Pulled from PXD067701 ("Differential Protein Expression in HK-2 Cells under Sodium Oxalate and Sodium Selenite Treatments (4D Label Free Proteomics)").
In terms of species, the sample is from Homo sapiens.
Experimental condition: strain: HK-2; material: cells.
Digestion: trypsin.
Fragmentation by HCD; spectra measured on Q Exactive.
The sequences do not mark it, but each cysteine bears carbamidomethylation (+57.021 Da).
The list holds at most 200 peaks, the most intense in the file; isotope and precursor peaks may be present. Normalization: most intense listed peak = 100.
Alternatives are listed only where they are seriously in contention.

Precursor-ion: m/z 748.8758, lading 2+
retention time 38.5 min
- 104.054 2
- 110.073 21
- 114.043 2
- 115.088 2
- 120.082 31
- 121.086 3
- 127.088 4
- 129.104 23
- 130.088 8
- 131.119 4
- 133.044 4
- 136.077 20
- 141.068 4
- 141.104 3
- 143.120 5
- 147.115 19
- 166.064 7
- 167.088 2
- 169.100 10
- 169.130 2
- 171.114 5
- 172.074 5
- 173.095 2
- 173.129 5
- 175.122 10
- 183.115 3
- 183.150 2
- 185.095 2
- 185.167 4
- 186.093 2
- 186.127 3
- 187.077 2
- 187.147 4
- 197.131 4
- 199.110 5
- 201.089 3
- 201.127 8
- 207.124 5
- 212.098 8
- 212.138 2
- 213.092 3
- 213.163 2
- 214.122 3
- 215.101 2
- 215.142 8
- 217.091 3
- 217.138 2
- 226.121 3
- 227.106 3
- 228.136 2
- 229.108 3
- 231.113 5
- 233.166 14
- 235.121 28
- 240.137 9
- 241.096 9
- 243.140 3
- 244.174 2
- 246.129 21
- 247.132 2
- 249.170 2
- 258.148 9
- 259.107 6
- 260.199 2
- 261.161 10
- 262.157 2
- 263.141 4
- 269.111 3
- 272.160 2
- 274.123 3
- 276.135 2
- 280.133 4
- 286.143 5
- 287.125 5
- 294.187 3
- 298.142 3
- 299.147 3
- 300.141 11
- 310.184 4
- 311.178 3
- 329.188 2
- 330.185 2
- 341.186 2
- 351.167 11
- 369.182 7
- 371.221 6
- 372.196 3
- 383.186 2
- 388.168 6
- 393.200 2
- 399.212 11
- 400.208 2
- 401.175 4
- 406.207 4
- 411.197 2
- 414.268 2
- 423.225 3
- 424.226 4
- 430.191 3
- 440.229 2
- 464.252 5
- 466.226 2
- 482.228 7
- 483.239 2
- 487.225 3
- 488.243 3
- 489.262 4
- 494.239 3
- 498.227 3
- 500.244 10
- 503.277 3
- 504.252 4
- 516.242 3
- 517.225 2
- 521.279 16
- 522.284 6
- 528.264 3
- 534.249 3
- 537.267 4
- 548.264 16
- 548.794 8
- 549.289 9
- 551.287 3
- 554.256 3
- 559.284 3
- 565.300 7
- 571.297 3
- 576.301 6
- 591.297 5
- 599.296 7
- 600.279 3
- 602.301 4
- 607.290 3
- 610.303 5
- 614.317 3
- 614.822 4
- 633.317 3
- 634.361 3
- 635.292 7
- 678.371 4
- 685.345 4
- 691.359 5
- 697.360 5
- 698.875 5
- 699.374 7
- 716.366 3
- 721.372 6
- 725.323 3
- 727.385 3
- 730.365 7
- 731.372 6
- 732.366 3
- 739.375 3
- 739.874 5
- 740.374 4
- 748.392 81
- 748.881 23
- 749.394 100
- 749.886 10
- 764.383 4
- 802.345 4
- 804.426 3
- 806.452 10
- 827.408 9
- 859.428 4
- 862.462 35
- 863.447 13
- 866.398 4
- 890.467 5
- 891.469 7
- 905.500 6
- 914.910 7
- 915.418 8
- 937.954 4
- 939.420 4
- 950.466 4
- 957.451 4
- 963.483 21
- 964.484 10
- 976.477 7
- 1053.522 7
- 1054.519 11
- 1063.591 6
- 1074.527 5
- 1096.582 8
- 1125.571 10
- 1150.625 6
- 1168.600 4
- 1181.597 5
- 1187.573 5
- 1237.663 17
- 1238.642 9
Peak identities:
147.115: y1 +K
310.184: y2 +Y
424.226: y3 +N
521.279: y4 +P
634.361: y5 +L
862.462: y7 +PM
1096.582: y9 +PH
548.794: y9 2+
691.359: y12 2+ +GLD
286.143: b3 +DGL
401.175: b4 +D
498.227: b5 +P
635.292: b6 +H
976.477: b9 +PML
537.267: b10 2+ +P
1187.573: b11 +N
129.104: y1-H2O
130.088: y1-NH3
504.252: y4-NH3
423.225: y7-NH3 2+
528.264: b10-H2O 2+
258.148: a3
607.290: a6
739.874: precursor-H2O 2+
576.301: internal-PHPML
104.054: immonium M
110.073: immonium H
136.077: immonium Y
522.284: y4 M+1
740.374: precursor-H2O 2+ M+1
Match: DGLDPHPMLPNYK
How sure: 99%
Other contenders: n/a
Elemental formula: C67H101N17O20S; Theoretical neutral mass: 1495.7129 Da; Precursor mass error: +16.1 ppm; Matched intensity: 19%; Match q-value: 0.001; Source protein: DNA topoisomerase 2-beta (TOP2B, Q02880); Species: Homo sapiens; Observed mass: 1495.737 Da; Residues the ladder does not order: G2-L3, P7-M8